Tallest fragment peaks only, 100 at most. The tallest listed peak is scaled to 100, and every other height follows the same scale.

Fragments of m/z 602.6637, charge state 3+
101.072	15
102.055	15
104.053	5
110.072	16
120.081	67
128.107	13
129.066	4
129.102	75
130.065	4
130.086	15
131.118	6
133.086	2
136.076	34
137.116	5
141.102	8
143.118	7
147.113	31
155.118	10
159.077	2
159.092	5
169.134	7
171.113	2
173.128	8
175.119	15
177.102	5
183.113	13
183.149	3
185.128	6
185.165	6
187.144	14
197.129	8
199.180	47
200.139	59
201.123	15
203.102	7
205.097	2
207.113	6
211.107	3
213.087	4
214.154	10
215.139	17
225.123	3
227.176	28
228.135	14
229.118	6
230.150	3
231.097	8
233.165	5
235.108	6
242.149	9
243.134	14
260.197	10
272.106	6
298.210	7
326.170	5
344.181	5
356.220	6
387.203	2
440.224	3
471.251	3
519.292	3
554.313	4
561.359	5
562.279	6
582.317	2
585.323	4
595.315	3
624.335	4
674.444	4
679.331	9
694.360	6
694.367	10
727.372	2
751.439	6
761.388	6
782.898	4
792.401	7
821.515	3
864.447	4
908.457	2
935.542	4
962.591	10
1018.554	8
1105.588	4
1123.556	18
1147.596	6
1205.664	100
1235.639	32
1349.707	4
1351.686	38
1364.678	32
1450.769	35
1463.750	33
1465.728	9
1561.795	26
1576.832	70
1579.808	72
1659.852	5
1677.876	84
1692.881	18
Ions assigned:
m/z 147.113: y1
m/z 260.197: y2
m/z 187.144: y3++
m/z 1018.554: y8
m/z 1147.596: y9
m/z 1351.686: y11
m/z 1450.769: y12
m/z 1579.808: y13
m/z 1692.881: y14
m/z 227.176: b2
m/z 356.220: b3
m/z 1659.852: b14
m/z 129.102: y1-H2O
m/z 130.086: y1-NH3
m/z 1561.795: y13-H2O
m/z 199.180: a2
m/z 101.072: Q immonium
m/z 102.055: E immonium
m/z 104.053: M immonium
m/z 120.081: F immonium
Interpretation: ILEVGFEEEMKQIIK
How sure: highly likely
Theoretical neutral mass: 1804.9645 Da
Explained intensity: 37%
Cleavages seen: 9 of 14
From protein: ATP-dependent RNA helicase (DDX18, A0A8V0ZNU6)
Protein positions: 306-320
Protein's organism: Gallus gallus
Measured neutral mass: 1804.969 Da

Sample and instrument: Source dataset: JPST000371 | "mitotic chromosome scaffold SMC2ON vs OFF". The specimen is from Gallus gallus. Mitotic chromosome scaffolds isolated from SILAC-labelled cells with SMC2 on or off, mixed, digested and analysed by LC-MS/MS with HCD on an LTQ Orbitrap Velos. Digested with trypsin. The peptides were measured on LTQ Orbitrap Velos.